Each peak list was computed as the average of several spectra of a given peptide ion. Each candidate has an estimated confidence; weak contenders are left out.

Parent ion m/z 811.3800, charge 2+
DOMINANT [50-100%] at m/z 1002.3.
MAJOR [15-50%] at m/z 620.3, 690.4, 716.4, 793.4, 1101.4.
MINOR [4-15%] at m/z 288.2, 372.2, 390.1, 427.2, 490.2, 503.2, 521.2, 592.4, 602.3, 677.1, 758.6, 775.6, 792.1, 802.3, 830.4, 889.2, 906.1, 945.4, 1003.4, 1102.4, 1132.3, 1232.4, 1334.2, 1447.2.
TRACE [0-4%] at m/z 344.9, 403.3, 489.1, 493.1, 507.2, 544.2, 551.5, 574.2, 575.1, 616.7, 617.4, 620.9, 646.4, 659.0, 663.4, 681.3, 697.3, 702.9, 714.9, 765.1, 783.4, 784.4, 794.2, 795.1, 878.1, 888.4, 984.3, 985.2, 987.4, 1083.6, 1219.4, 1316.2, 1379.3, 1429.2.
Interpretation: EIFMVGDNPESDIR - confident
Modifications: none | Molecular formula: C69H108N18O25S | Intensity explained: 72% | Protein: Cardiolipin synthase (CMP-forming) / mitochondrial hydrolase fusion protein (crd1, O13899) | Position in protein: 297-310 | Taxon: Schizosaccharomyces pombe
Annotation: y2+ +IR (288.2), y3+ +D (403.3), y4+ +S (490.2), y6+ +PE (716.4), y7+ +N (830.4), y8+ +D (945.4), y9+ +G (1002.3), y10+ +V (1101.4), y11+ +M (1232.4), y11++ (616.7), y12++ +F (690.4), b3+ +EIF (390.1), b4+ +M (521.2), b5+ +V (620.3), b6+ +G (677.1), b7+ +D (792.1), b8+ +N (906.1), b10+ +PE (1132.3), b11+ +S (1219.4), y9-H2O+ (984.3), b3-H2O+ (372.2), b4-H2O+ (503.2), b8-H2O+ (888.4), b8-NH3+ (889.2), a4+ (493.1), b5-H2O+ or y5-NH3+ (602.3), precursor-H2O++ (802.3), y10+ iso1 (1102.4)

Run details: The sample under study is from Schizosaccharomyces pombe. Peptide fragmentation: CID. Fragment masses are of low resolution, good to about 0.5 m/z.